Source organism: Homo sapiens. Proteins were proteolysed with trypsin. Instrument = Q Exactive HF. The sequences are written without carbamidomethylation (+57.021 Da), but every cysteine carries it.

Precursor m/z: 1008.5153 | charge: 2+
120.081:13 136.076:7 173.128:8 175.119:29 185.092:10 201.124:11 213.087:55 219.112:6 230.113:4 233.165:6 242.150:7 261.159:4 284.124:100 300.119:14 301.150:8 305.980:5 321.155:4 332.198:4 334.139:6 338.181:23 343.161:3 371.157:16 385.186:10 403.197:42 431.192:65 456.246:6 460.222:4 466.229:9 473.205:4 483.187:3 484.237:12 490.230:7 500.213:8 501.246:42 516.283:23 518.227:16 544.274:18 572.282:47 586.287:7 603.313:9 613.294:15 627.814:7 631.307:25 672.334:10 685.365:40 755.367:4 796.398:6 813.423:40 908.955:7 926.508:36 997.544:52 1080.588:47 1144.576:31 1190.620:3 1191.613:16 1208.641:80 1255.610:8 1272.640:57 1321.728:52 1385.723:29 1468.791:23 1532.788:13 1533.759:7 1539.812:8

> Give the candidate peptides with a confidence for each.
LSPDAFIQM(ox)ALQLAYYR
ID confidence: near certain, 99%

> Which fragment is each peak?
175.12  y1
338.18  y2
501.25  y3
572.28  y4
685.37  y5
813.42  y6
926.51  y7
997.54  y8
1144.58  y9
1272.64  y10
1385.72  y11
1532.79  y12
201.12  b2
484.24  b5
631.31  b6
321.16  y2-17
796.40  y6-17
1080.59  y9-64
1208.64  y10-64
1255.61  y10-17
1321.73  y11-64
1468.79  y12-64
466.23  b5-18
613.29  b6-18
173.13  a2
456.25  a5
603.31  a6
185.09  int(SP)
213.09  int(PD)
219.11  int(AF)
233.17  int(FI-28)
242.15  int(IQ)
261.16  int(FI)
284.12  int(PDA)
300.12  int(SPD)
332.20  int(AFI)
334.14  int(DAF)
371.16  int(SPDA)
431.19  int(PDAF)
460.22  int(IQM(ox)A)
544.27  int(PDAFI)
672.33  int(PDAFIQ)
120.08  imm. F
136.08  imm. Y

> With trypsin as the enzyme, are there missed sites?
None.

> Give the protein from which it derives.
Carnitine O-acetyltransferase (CRAT, P43155), residues 427 to 443.